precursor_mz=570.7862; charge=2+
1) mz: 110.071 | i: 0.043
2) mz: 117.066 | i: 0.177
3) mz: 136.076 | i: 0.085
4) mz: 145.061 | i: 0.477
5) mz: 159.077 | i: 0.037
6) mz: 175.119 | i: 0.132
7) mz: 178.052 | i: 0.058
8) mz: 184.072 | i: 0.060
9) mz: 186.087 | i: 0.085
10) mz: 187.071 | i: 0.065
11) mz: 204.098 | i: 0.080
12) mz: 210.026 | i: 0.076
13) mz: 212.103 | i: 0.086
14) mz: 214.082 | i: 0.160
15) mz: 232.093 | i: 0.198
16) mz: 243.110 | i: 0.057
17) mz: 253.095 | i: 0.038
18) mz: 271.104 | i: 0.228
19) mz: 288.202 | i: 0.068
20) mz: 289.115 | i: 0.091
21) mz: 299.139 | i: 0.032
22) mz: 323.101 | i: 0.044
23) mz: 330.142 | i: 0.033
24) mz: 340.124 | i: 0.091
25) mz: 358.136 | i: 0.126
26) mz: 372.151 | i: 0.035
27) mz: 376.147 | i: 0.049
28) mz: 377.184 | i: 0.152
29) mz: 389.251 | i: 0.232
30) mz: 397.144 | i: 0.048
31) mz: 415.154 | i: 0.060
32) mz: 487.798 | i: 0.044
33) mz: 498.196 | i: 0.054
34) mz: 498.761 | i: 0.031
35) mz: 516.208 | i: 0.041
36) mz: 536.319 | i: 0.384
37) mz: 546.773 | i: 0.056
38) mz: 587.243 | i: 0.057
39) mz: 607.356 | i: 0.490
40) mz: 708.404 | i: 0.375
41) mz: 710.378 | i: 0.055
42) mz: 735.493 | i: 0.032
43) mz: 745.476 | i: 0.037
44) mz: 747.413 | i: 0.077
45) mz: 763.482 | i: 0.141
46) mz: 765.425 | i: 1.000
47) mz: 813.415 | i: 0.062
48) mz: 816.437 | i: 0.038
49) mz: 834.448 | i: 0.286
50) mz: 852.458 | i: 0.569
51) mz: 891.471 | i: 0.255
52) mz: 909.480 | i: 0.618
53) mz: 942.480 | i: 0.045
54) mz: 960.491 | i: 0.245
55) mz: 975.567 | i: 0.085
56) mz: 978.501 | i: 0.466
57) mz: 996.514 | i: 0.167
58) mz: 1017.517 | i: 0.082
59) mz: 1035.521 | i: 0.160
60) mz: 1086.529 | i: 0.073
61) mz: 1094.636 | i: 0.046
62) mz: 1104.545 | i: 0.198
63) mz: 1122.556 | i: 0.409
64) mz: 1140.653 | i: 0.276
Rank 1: SGSGSGTAFTLR
Conf.: confident, 99%
Molecular formula: C47H77N15O18
Theoretical neutral mass: 1139.5571 Da
Error: +0.7 ppm
Explained intensity: 71%
Bonds covered: 10 of 11
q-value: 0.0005
Specificity: one end was not made by the enzyme
Fragment annotation: 117.07: a2+, 145.06: b2+, 159.08: int. GT, 175.12: y1+, 204.10: a3+, 214.08: b3-H2O+, 232.09: b3+, 271.10: b4-H2O+, 288.20: y2+, 289.12: b4+, 358.14: b5-H2O+, 376.15: b5+, 377.18: int. GTAF, 389.25: y3+, 415.15: b6-H2O+, 498.76: y10++, 516.21: b7-H2O+, 536.32: y4+, 587.24: b8-H2O+, 607.36: y5+, 708.40: y6+, 747.41: y7-H2O+, 765.43: y7+, 834.45: y8-H2O+, 852.46: y8+, 891.47: y9-H2O+, 909.48: y9+, 978.50: y10-H2O+, 996.51: y10+, 1035.52: y11-H2O+

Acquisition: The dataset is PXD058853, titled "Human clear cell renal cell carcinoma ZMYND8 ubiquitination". Species sampled: Homo sapiens. The enzyme used for digestion was trypsin. The spectra were recorded on LTQ Orbitrap Elite. These are deconvoluted peaks, so an ion of higher charge, the precursor included, can appear at its 1+ m/z.